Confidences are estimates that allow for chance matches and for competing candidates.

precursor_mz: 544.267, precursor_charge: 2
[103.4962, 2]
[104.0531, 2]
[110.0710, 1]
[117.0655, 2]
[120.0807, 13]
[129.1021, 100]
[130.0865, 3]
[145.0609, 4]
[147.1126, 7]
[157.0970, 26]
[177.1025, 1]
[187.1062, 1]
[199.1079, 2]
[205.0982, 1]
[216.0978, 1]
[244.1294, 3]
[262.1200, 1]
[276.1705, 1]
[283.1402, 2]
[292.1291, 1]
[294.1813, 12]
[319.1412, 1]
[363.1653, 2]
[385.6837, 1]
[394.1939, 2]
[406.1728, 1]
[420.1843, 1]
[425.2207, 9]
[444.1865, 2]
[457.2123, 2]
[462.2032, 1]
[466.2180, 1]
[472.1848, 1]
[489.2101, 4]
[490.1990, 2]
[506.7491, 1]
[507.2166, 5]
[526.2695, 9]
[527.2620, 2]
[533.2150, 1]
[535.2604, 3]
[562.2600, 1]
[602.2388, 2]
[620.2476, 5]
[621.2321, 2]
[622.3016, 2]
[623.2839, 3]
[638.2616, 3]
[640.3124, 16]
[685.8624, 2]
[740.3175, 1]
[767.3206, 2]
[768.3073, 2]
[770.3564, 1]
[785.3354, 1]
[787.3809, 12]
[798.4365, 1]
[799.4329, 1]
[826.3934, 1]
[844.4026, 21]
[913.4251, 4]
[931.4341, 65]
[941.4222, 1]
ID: GVSGFNTMFK
Conf.: near certain
Formula: C49H74N12O14S
Theoretical neutral mass: 1086.5168 Da
Share of listed intensity explained: 88%
Bonds covered: 8 of 9
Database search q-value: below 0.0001
Species: Akkermansia muciniphila
Stretches of unproven order: G1-V2
Fragment matches: {"104.0531": "M immonium", "117.0655": "int. SG-CO", "120.0807": "F immonium", "129.1021": "a2", "130.0865": "y1-NH3", "145.0609": "int. SG", "147.1126": "y1", "157.0970": "b2", "177.1025": "int. GF-CO", "187.1062": "int. VS", "205.0982": "int. GF", "216.0978": "int. NT", "244.1294": "b3", "262.1200": "int. FN", "276.1705": "y2-H2O", "283.1402": "b4-H2O", "292.1291": "int. SGF", "294.1813": "y2", "319.1412": "int. GFN", "363.1653": "int. FNT", "385.6837": "y6-NH3++", "394.1939": "y6++", "406.1728": "int. SGFN", "420.1843": "int. GFNT", "425.2207": "y3", "457.2123": "y8-H2O++", "466.2180": "y8++", "506.7491": "y9-H2O++", "526.2695": "y4", "535.2604": "parent-H2O++", "562.2600": "b6", "622.3016": "y5-H2O", "623.2839": "y5-NH3", "640.3124": "y5", "770.3564": "y6-NH3", "787.3809": "y6", "826.3934": "y7-H2O", "844.4026": "y7", "913.4251": "y8-H2O", "931.4341": "y8", "941.4222": "b9"}

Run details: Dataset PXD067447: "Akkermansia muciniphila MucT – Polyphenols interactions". The analysed material came from Akkermansia muciniphila ATCC BAA-835. Recorded for this sample: strain: MucT (ATCC BAA-835); material: cells; medium: basal medium; treatment: vehicle control; time: 21 h. The digest was prepared with trypsin. Tandem mass spectra were obtained on Orbitrap Exploris 480 by means of HCD fragmentation.